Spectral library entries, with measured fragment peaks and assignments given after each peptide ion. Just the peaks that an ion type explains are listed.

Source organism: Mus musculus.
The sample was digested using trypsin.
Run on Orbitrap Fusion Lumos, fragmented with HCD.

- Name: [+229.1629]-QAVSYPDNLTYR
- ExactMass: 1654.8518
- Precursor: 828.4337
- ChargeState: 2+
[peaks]
  136.076: 5 [Y immonium]
  158.092: 4 [y1-NH3]
  175.119: 26 [y1]
  213.087: 12 [int. PD]
  230.170: 100 [whole tag]
  237.123: 4 [int. TY-CO]
  265.117: 4 [int. TY]
  321.155: 9 [y2-NH3]
  327.129: 21 [int. PDN]
  330.233: 21 [a1]
  338.181: 4 [y2]
  358.228: 41 [b1]
  401.271: 7 [a2]
  422.203: 7 [y3-NH3]
  429.265: 29 [b2]
  440.213: 5 [int. PDNL]
  500.339: 6 [a3]
  528.333: 29 [b3]
  552.315: 3 [y4]
  597.354: 13 [b4-H2O]
  615.365: 22 [b4]
  649.330: 8 [y5-NH3]
  666.356: 65 [y5]
  750.431: 13 [a5]
  760.417: 11 [b5-H2O]
  778.429: 22 [b5]
  819.917: 3 [precursor-NH3++]
  861.408: 7 [y7-NH3]
  878.436: 14 [y7]
  990.511: 10 [b7]
  1041.499: 7 [y8]
  1104.551: 10 [b8]
  1128.530: 18 [y9]
  1227.596: 10 [y10]
  1298.636: 18 [y11]
Reliability: 99%

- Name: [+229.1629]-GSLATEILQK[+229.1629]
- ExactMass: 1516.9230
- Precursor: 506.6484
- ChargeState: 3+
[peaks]
  213.087: 3 [int. TE-H2O]
  230.170: 31 [whole tag]
  231.097: 3 [int. TE]
  242.150: 3 [int. LQ]
  244.157: 6 [y2-NH3++]
  346.229: 3 [a2]
  374.223: 12 [b2]
  376.275: 66 [y1]
  459.312: 8 [a3]
  486.324: 8 [y2-H2O]
  487.307: 59 [b3]
  504.334: 73 [y2]
  530.349: 5 [a4]
  558.344: 42 [b4]
  600.392: 2 [y3-NH3]
  617.417: 45 [y3]
  631.397: 6 [a5]
  641.381: 36 [b5-H2O]
  659.392: 28 [b5]
  730.502: 5 [y4]
  760.440: 21 [a6]
  770.424: 13 [b6-H2O]
  788.434: 100 [b6]
  873.523: 4 [a7]
  901.518: 15 [b7]
Reliability: 99%

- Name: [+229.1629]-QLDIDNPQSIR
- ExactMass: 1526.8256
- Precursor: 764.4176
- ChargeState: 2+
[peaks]
  158.092: 4 [y1-NH3]
  175.119: 19 [y1]
  212.103: 4 [int. NP]
  226.118: 14 [int. PQ]
  230.170: 70 [whole tag]
  288.203: 5 [y2]
  295.140: 8 [int. PQS-H2O]
  313.150: 8 [int. PQS]
  330.233: 16 [a1]
  358.210: 4 [y3-NH3]
  358.228: 37 [b1]
  426.235: 4 [int. PQSI]
  443.318: 4 [a2]
  471.312: 15 [b2]
  583.319: 11 [y5-NH3]
  586.339: 51 [b3]
  600.345: 21 [y5]
  696.377: 6 [y6-H2O]
  697.362: 16 [y6-NH3]
  699.422: 10 [b4]
  714.388: 100 [y6]
  755.418: 6 [precursor-H2O++]
  755.908: 5 [precursor-NH3++]
  812.386: 5 [y7-NH3]
  814.449: 52 [b5]
  829.416: 6 [y7]
  900.498: 5 [a6]
  911.466: 8 [b6-NH3]
  928.493: 43 [b6]
  942.497: 28 [y8]
  1057.526: 14 [y9]
  1170.613: 17 [y10]
  1240.637: 3 [b9]
Reliability: 99%

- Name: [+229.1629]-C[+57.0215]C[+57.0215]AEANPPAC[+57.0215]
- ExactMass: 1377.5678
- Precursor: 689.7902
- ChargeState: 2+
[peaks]
  167.118: 4 [int. PP-CO]
  169.097: 10 [int. PA]
  179.048: 33 [y1]
  195.112: 12 [int. PP]
  230.170: 31 [whole tag]
  250.085: 20 [y2]
  266.149: 17 [int. PPA]
  347.138: 53 [y3]
  362.205: 7 [a1]
  390.200: 14 [b1]
  444.191: 100 [y4]
  522.236: 8 [a2]
  550.231: 23 [b2]
  593.273: 19 [a3]
  621.267: 35 [b3]
  722.316: 24 [a4]
  750.310: 95 [b4]
  793.354: 12 [a5]
  821.348: 56 [b5]
  907.393: 27 [a6]
  918.360: 8 [b6-NH3]
  935.390: 77 [b6]
Reliability: 99%

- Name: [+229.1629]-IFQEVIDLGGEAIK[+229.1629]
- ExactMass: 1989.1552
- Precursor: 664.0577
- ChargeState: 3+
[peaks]
  102.055: 1 [E immonium]
  171.113: 2 [int. LG]
  187.071: 5 [int. GE]
  201.087: 3 [int. EA]
  201.123: 10 [int. EV-CO]
  228.134: 2 [int. LGG]
  229.118: 10 [int. EV]
  230.170: 24 [whole tag]
  244.093: 6 [int. GGE]
  258.108: 4 [int. QE]
  276.134: 1 [int. FQ]
  286.139: 2 [int. DLG]
  315.130: 3 [int. GGEA]
  315.259: 7 [a1]
  328.186: 3 [int. VID]
  343.161: 2 [int. DLGG]
  343.254: 17 [b1]
  357.177: 1 [int. QEV]
  359.249: 2 [y1-NH3]
  376.276: 75 [y1]
  462.328: 2 [a2]
  489.360: 44 [y2]
  490.323: 21 [b2]
  560.397: 39 [y3]
  590.386: 4 [a3]
  618.381: 31 [b3]
  671.428: 2 [y4-H2O]
  689.439: 8 [y4]
  719.429: 12 [a4]
  730.396: 2 [b4-NH3]
  746.461: 17 [y5]
  747.423: 100 [b4]
  785.471: 2 [y6-H2O]
  803.482: 31 [y6]
  818.497: 8 [a5]
  828.481: 2 [b5-H2O]
  829.470: 2 [b5-NH3]
  846.492: 50 [b5]
  916.567: 3 [y7]
  959.576: 10 [b6]
  1031.593: 4 [y8]
  1074.603: 43 [b7]
  1187.688: 2 [b8]
  1188.690: 2 [b8 13C]
Reliability: 99%

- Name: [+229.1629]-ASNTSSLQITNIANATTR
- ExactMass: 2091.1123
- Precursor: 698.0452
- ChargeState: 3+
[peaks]
  173.129: 8 [int. SL-CO]
  175.119: 21 [y1]
  201.123: 7 [int. SL]
  216.098: 16 [int. NT]
  230.170: 23 [whole tag]
  242.150: 14 [int. LQ]
  257.125: 6 [int. ANA]
  259.140: 7 [y2-NH3]
  299.171: 6 [int. NIA]
  301.207: 11 [b1]
  329.181: 9 [int. SLQ]
  360.187: 7 [y3-NH3]
  377.214: 8 [y3]
  388.239: 11 [b2]
  448.251: 9 [y4]
  502.282: 31 [b3]
  545.267: 6 [y5-NH3]
  562.294: 22 [y5]
  575.334: 9 [a4]
  585.324: 7 [b4-H2O]
  603.329: 30 [b4]
  633.331: 70 [y6]
  662.368: 7 [a5]
  672.351: 22 [b5-H2O]
  690.361: 39 [b5]
  746.415: 25 [y7]
  749.398: 22 [a6]
  759.383: 81 [b6-H2O]
  777.393: 100 [b6]
  843.430: 7 [y8-NH3]
  860.458: 39 [y8]
  862.484: 15 [a7]
  872.471: 10 [b7-H2O]
  890.477: 38 [b7]
  944.479: 8 [y9-NH3]
  961.505: 63 [y9]
  990.544: 7 [a8]
  1018.536: 43 [b8]
  1057.563: 6 [y10-NH3]
  1074.590: 26 [y10]
  1075.592: 27 [y10 13C]
  1185.627: 8 [y11-NH3]
  1202.648: 10 [y11]
Reliability: 99%